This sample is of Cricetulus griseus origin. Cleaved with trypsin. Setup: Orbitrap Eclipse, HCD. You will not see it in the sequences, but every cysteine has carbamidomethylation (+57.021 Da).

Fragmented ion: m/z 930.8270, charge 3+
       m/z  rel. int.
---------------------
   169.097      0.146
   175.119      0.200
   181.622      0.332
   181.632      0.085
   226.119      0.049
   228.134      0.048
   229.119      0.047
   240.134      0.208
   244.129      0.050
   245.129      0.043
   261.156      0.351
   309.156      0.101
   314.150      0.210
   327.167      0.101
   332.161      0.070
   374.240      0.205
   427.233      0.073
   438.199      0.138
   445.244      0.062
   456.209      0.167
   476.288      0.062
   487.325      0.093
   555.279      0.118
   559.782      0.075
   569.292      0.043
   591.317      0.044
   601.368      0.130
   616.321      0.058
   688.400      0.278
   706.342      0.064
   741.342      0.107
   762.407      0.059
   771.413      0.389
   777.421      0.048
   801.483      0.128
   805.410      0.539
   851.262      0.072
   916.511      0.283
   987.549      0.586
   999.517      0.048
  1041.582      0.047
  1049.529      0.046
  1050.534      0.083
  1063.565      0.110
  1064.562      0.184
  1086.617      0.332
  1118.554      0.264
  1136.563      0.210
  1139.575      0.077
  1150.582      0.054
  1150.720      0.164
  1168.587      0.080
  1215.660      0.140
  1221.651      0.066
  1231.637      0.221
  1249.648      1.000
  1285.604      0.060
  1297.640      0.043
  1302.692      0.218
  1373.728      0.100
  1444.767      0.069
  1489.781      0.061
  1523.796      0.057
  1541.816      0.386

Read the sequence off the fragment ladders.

The 3+ precursor at m/z 930.8270 corresponds to a neutral mass of 2789.459 Da.

y ions, from the C-terminus, starting at water plus a proton (19.018):
y2 261.156: +242.138 = a gap consistent with E + L/I, or K + N
y3 374.240: +113.084 = L/I
y4 487.325: +113.085 = L/I
y5 601.368: +114.043 = N
y6 688.400: +87.032 = S
y7 801.483: +113.083 = L/I
y8 916.511: +115.028 = D
y9 987.549: +71.038 = A
y10 1086.617: +99.068 = V
y11 1215.660: +129.043 = E
y12 1302.692: +87.032 = S
y13 1373.728: +71.036 = A
y14 1444.767: +71.039 = A
y15 1541.816: +97.049 = P
Step from the last y ion to MH+: 1248.65 = residues left unassigned

b series (read from the N-terminus; start 1.007, a proton):
b ion 476.288: +475.281 = residues left unassigned
b ion 591.317: +115.029 = D
b ion 706.342: +115.025 = D
b ion 805.410: +99.068 = V
b ion 1049.529: +244.119 = a gap consistent with F + P, or L/I + M
b ion 1136.563: +87.034 = S
b ion 1249.648: +113.085 = L/I

These steps get as far as <gap 475.281>DDV<gap 244.119>SLPAASEVADLSNLL<gap 242.138>, leaving the gaps open. L stands for leucine or isoleucine, which have the same mass.

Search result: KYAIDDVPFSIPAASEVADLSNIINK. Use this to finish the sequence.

KYAI accounts for the 475.281 gap (calc. 475.279).
PF accounts for the 244.119 gap (calc. 244.121).
NK accounts for the 242.138 gap (calc. 242.138).
Calculated mass 2789.449 Da; observed 2789.459 Da.

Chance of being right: 0.99
Annotated peaks: 169.10 internal PA, 228.13 internal NI, 229.12 internal ID, 240.13 internal PAA, 244.13 y2-NH3, 245.13 internal PF, 261.16 y2, 314.15 internal PFS-H2O, 327.17 internal PAAS, 332.16 internal PFS, 374.24 y3, 445.24 internal PFSI, 456.21 internal PAASE, 476.29 b4, 487.33 y4, 555.28 internal PAASEV, 559.78 b10-H2O++, 591.32 b5, 601.37 y5, 616.32 b11-H2O++, 688.40 y6, 706.34 b6, 762.41 y15-H2O++, 771.41 y15++, 777.42 a7, 801.48 y7, 805.41 b7, 916.51 y8, 987.55 y9, 1049.53 b9, 1086.62 y10, 1118.55 b10-H2O, 1136.56 b10, 1215.66 y11, 1221.65 a11, 1231.64 b11-H2O, 1249.65 b11, 1302.69 y12, 1373.73 y13, 1444.77 y14, 1523.80 y15-H2O, 1541.82 y15